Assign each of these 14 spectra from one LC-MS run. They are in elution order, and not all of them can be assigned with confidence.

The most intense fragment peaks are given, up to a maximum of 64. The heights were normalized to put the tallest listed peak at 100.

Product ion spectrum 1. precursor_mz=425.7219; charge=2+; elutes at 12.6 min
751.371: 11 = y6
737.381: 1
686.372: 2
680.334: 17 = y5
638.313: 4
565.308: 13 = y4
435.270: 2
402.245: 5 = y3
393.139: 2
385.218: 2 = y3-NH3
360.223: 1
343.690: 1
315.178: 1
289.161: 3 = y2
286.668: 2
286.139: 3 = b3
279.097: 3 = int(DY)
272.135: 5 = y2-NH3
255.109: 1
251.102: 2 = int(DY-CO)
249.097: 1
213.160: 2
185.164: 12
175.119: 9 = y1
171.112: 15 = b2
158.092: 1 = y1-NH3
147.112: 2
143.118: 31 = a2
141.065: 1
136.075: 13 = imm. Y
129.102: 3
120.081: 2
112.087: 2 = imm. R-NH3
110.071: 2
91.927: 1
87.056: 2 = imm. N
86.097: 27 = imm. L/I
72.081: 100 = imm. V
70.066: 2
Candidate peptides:
#1 VADYLNR | 0.90
Molecular formula: C37H59N11O12
Mass error: -6.1 ppm
Cleavages seen: 6 of 6
Order taken from the database: none

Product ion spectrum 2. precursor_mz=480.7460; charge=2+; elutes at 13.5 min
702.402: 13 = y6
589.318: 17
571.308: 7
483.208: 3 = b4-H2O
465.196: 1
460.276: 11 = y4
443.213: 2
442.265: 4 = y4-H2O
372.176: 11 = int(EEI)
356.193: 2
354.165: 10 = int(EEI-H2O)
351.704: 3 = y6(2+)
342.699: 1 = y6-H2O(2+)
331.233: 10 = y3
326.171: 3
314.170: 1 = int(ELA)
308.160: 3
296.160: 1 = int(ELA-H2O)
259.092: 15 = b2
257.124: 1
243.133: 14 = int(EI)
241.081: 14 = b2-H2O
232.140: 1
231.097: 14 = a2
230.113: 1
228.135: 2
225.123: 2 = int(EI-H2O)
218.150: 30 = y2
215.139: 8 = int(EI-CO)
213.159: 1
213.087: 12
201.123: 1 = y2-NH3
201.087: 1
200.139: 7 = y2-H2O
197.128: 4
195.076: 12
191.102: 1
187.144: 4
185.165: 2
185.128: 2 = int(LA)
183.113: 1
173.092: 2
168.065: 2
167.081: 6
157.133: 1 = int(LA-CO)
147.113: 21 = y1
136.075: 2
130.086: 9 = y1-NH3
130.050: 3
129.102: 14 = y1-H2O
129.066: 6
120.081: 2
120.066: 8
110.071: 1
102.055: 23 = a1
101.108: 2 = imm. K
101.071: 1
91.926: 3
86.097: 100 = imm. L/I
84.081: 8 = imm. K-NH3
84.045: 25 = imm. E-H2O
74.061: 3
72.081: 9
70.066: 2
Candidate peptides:
#1 EEEIELAK | 0.70
#2 EELEELAK | 0.15

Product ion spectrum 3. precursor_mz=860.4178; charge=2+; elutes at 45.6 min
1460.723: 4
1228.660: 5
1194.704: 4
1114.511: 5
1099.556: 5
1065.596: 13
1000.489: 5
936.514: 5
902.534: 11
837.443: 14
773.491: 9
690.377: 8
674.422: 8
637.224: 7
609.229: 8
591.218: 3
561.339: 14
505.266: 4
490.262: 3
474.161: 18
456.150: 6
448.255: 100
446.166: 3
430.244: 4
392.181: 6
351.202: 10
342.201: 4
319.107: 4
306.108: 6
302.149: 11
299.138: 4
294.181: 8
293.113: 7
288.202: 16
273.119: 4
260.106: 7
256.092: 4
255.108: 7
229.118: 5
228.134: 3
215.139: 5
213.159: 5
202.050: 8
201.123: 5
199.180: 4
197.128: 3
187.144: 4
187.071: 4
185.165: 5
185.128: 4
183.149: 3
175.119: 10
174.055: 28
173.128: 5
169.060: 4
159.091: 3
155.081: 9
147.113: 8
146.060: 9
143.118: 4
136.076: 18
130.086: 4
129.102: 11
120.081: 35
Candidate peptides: unknown

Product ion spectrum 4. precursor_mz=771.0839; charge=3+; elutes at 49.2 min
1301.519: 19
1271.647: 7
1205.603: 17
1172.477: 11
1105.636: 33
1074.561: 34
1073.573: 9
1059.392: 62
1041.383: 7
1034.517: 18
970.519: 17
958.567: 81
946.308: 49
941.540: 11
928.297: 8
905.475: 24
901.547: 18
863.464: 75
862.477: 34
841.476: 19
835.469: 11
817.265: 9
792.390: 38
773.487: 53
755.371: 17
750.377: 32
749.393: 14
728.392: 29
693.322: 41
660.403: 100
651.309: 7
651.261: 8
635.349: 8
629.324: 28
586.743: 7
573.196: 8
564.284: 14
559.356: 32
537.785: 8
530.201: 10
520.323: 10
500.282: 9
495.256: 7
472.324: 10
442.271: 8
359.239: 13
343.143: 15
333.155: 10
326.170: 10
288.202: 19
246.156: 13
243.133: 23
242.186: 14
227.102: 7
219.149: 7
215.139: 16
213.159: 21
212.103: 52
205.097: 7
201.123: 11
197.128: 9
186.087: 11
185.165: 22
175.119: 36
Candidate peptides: unknown

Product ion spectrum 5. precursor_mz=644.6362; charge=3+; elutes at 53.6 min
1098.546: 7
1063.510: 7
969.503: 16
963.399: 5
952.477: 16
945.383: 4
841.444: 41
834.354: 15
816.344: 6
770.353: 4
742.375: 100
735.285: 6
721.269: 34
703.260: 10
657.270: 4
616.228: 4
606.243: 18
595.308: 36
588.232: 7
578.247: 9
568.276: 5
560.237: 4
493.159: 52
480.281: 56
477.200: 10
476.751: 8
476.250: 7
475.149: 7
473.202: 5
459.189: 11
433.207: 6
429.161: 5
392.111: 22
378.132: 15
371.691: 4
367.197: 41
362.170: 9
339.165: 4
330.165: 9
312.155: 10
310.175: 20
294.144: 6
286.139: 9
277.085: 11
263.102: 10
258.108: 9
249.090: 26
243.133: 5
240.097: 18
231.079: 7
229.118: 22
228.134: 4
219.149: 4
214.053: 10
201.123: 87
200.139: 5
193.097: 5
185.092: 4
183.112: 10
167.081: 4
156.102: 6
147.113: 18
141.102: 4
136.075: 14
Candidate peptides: not identified

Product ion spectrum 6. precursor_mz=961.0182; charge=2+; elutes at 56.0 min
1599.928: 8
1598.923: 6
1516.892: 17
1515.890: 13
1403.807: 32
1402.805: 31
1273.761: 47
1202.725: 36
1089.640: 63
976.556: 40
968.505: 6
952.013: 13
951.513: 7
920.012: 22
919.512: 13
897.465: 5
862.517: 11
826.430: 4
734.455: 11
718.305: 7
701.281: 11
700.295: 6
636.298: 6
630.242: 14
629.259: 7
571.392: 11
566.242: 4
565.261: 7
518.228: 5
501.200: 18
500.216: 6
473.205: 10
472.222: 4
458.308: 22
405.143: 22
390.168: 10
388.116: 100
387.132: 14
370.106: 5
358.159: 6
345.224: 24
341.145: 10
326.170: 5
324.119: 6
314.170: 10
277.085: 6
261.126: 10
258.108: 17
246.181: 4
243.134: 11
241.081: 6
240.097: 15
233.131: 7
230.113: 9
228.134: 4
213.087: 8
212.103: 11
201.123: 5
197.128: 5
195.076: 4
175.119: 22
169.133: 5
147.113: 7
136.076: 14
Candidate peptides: unknown

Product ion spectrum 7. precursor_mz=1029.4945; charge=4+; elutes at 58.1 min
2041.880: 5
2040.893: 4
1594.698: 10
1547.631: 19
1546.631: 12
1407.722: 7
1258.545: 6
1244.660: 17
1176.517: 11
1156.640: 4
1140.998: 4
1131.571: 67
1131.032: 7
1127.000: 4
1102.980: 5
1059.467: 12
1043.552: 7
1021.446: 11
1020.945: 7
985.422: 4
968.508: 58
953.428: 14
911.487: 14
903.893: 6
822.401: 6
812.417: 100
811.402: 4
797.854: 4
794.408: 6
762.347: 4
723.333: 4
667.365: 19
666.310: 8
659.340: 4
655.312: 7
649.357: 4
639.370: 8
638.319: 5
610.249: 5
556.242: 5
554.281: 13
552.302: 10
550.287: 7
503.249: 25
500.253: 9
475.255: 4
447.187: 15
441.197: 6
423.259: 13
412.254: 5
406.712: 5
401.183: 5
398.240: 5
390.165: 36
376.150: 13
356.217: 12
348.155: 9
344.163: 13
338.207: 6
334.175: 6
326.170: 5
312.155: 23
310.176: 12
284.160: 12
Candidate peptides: none found

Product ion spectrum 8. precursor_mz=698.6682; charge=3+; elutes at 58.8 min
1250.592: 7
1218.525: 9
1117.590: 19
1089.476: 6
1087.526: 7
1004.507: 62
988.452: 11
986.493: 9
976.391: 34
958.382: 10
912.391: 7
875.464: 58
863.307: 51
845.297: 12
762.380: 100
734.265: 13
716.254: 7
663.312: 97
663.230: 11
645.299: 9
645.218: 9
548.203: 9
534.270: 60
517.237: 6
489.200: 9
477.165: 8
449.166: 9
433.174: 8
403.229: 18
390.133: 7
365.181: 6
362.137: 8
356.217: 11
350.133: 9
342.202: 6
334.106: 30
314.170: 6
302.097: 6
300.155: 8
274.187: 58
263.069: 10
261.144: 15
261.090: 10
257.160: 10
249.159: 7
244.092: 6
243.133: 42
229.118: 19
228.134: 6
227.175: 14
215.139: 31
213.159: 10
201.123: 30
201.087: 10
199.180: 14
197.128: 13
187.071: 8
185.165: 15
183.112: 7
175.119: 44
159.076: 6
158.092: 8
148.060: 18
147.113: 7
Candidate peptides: unknown

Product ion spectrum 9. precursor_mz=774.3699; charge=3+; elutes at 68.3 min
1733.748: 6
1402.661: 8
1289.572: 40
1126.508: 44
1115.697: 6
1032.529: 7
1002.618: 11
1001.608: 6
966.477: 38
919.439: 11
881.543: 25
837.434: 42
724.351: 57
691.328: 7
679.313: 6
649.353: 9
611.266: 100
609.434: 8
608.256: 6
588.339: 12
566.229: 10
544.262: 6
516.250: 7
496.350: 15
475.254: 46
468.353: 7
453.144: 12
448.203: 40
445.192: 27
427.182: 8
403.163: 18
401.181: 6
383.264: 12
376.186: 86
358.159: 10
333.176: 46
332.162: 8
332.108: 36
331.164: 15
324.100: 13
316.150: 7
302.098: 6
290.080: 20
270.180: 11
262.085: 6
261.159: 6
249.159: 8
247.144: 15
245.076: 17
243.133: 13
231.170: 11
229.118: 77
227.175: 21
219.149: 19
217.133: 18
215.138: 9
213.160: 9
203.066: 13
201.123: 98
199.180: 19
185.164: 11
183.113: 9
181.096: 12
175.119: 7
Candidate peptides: no confident match

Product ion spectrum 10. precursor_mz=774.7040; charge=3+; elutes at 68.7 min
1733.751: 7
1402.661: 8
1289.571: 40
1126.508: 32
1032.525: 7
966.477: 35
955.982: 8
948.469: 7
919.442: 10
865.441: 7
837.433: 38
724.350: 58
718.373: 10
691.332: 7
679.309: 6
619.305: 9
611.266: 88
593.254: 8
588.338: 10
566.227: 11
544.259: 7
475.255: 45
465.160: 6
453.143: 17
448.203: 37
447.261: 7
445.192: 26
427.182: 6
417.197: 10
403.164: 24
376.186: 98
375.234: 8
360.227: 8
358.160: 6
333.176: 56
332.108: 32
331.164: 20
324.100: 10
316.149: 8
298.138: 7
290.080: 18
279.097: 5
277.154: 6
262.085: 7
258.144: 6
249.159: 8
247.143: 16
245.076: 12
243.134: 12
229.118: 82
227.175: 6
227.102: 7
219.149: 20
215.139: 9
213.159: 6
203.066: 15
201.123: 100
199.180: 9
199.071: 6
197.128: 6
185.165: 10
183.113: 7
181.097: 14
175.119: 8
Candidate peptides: no reliable match

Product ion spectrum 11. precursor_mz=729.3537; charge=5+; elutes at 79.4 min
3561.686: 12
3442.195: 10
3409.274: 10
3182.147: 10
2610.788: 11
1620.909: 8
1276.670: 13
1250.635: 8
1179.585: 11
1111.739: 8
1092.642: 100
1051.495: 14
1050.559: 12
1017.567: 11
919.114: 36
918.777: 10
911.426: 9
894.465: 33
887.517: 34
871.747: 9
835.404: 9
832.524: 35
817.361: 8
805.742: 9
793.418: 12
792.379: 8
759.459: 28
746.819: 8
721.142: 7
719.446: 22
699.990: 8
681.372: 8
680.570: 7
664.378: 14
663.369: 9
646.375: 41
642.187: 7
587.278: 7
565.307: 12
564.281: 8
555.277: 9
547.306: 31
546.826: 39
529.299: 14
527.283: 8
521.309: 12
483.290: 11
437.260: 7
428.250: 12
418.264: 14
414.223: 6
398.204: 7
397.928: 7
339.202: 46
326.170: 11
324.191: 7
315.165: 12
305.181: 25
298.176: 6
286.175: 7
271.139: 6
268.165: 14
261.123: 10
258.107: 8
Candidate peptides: none found

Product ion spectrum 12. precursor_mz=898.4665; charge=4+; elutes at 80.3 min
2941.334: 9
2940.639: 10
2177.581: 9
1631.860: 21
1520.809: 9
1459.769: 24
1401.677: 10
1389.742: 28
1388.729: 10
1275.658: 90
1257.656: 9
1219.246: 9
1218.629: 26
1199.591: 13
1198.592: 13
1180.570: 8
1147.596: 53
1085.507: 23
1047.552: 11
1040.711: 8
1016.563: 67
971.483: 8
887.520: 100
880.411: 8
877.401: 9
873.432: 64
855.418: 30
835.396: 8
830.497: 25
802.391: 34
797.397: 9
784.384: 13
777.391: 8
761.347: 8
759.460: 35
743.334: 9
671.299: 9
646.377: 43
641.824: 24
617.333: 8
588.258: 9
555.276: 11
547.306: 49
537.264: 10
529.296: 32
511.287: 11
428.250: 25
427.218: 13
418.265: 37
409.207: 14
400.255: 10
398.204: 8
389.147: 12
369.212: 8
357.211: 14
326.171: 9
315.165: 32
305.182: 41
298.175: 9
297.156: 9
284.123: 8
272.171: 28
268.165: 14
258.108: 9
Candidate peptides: unknown

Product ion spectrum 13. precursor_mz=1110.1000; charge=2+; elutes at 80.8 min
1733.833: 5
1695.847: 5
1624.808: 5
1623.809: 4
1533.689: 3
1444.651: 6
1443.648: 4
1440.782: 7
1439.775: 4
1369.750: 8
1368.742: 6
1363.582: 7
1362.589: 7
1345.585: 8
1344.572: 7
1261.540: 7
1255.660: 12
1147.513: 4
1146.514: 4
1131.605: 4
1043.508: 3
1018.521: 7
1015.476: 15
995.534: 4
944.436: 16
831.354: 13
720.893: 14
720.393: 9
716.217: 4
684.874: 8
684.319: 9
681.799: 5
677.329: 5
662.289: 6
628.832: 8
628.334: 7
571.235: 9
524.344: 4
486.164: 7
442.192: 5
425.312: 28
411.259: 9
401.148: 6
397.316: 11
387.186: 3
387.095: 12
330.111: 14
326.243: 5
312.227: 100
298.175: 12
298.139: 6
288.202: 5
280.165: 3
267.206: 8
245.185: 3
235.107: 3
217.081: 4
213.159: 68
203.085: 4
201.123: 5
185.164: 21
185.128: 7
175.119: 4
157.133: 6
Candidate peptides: not identified

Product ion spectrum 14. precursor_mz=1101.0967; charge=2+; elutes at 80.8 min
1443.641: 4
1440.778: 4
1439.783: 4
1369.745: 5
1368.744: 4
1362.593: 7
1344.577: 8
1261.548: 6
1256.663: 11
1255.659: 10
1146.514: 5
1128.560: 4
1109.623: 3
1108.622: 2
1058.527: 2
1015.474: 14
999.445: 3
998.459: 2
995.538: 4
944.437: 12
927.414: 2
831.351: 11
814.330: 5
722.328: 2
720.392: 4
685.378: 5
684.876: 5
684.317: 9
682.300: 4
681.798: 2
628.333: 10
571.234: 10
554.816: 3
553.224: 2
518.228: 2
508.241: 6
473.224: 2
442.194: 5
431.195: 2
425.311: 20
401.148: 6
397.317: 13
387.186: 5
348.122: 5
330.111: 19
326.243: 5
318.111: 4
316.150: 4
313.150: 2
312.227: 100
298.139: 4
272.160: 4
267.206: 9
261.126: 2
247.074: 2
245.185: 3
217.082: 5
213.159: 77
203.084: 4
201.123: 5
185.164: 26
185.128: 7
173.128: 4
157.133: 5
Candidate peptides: unassigned

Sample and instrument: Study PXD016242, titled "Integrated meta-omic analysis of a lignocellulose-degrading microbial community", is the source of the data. The digest was prepared with trypsin. The instrument in this experiment was Q Exactive; ions were fragmented by HCD.